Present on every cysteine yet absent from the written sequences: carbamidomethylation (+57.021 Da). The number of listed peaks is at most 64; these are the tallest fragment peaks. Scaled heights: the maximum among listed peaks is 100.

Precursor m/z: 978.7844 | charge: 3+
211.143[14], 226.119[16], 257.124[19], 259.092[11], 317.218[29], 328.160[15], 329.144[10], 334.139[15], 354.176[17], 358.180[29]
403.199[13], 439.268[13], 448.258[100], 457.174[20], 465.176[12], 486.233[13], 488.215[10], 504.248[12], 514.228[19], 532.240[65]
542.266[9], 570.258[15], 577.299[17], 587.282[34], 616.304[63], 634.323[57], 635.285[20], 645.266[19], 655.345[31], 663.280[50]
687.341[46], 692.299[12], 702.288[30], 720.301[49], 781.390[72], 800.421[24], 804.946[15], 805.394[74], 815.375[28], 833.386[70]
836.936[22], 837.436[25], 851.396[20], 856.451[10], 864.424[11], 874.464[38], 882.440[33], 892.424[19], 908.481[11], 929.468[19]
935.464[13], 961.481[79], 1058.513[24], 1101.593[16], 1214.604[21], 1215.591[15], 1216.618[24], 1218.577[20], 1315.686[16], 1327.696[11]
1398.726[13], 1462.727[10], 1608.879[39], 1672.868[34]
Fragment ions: [(616.304, "y5"), (687.341, "y6 +A"), (800.421, "y7 +I"), (929.468, "y8 +E"), (1058.513, "y9 +E"), (1214.604, "y11 +GV"), (1327.696, "y12 +L"), (457.174, "b4"), (570.258, "b5 +I"), (655.345, "y12-H2O^2+"), (702.288, "b11-H2O^2+"), (542.266, "a5")]
Sequences that fit: {"(pyro)-QMVDIYNHYNCSVLGVEEIAPEQSR": 0.90}
Monoisotopic mass: 2933.3324 Da; Mass error: -0.3 ppm; Share of listed intensity explained: 18%; Backbone bonds with an ion: 9 of 24; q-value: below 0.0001; Taxon: Cupriavidus metallidurans; Neutral mass: 2933.331 Da

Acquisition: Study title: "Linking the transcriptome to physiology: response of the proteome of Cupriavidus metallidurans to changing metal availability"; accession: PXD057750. The sample originates from Cupriavidus metallidurans CH34. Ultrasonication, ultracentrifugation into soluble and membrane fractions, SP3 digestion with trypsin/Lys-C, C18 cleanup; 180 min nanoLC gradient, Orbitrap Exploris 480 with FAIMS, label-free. Experimental condition: medium: Tris-buffered mineral salt medium with sodium gluconate. Proteolysis: trypsin. Tandem mass spectra were obtained on Orbitrap Exploris 480 by means of HCD fragmentation.